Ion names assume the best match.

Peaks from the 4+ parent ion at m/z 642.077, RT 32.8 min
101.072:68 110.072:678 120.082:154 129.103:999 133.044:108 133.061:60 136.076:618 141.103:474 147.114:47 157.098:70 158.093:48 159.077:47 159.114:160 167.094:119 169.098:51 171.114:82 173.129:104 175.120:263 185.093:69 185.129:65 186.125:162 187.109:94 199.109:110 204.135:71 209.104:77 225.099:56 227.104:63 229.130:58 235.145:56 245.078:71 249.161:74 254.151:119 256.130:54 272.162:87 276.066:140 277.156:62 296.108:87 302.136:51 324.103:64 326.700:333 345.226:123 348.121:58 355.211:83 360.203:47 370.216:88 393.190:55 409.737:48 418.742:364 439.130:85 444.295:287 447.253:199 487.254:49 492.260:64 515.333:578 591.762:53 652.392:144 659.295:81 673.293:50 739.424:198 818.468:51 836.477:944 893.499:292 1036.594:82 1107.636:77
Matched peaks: 110.072 imm. H, 133.044 imm. C(cam), 136.076 imm. Y, 157.098 PS-CO internal, 158.093 y1-NH3, 159.077 AS internal, 159.114 SV-CO internal, 169.098 SV-H2O internal, 171.114 AV internal, 175.120 y1, 185.093 PS internal, 185.129 LA internal, 186.125 b1, 187.109 SV internal, 209.104 HA internal, 225.099 SH internal, 229.130 y2-NH3, 245.078 DE internal, 249.161 YL-CO internal, 254.151 LAS-H2O internal, 256.130 b2-NH3, 272.162 LAS internal, 276.066 DC(+57.02) internal, 277.156 YL internal, 296.108 C(+57.02)Y-CO internal, 302.136 SVD internal, 324.103 C(+57.02)Y internal, 326.700 y6++, 345.226 y3, 370.216 y7++, 393.190 PSHA internal, 409.737 y8-H2O++, 418.742 y8++, 439.130 DC(+57.02)Y internal, 444.295 y4, 487.254 b4, 492.260 PSHAV internal, 515.333 y5, 591.762 b9++, 652.392 y6, 673.293 b10++, 739.424 y7, 818.468 y8-H2O, 836.477 y8, 1036.594 y10, 1107.636 y11
Best match: (+57.02)-KSVDEYKDC(+57.02)YLASIPSHAVVAR, low / K(+57.02)SVDEYKDC(+57.02)YLASIPSHAVVAR, very low
Neutral mass: 2564.279 Da

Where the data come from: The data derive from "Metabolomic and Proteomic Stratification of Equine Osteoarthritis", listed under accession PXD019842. In terms of species, the sample is from Equus caballus. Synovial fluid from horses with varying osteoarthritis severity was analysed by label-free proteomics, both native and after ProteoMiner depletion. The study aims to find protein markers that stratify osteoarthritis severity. Recorded for this sample: material: synovial fluid; extract: native (no depletion). The protease used was trypsin. The experiment used Q Exactive as its mass spectrometer.